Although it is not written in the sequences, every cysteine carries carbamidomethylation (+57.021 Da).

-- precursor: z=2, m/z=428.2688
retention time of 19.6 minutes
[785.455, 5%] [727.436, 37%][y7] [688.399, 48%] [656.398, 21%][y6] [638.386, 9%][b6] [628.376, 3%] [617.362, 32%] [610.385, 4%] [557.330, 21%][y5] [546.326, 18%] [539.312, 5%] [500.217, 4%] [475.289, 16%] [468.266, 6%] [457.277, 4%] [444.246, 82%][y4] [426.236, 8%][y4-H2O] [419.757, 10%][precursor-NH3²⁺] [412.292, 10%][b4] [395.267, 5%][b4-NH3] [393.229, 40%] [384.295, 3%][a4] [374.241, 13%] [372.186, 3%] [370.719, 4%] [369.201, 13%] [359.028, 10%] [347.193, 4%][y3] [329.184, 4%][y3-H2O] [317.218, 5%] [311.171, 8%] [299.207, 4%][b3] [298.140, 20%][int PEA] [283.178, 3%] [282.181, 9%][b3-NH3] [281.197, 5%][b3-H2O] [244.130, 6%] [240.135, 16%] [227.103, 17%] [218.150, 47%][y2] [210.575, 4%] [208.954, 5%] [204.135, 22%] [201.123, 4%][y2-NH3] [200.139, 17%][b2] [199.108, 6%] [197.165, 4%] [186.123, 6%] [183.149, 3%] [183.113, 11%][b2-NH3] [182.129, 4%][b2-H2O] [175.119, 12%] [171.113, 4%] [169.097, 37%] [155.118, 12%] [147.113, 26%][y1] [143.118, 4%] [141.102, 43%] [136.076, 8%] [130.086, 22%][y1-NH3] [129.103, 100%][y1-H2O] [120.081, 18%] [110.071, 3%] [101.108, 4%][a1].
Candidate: KAVLPEAK
Reliability: secure
Close rivals: none
Matched intensity: 51%
Protein match: Ion-translocating oxidoreductase complex subunit G (rnfG, Q18AZ9)
Precursor neutral mass: 854.523 Da

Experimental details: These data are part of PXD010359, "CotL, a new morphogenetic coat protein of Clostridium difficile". Sample source (organism): Clostridioides difficile 630. Conditions of this sample: strain: 630; material: spores; extract: total spore proteins, urea 8 M. Enzyme used for proteolysis: trypsin. Mass spectrometer Q Exactive HF, fragmentation HCD.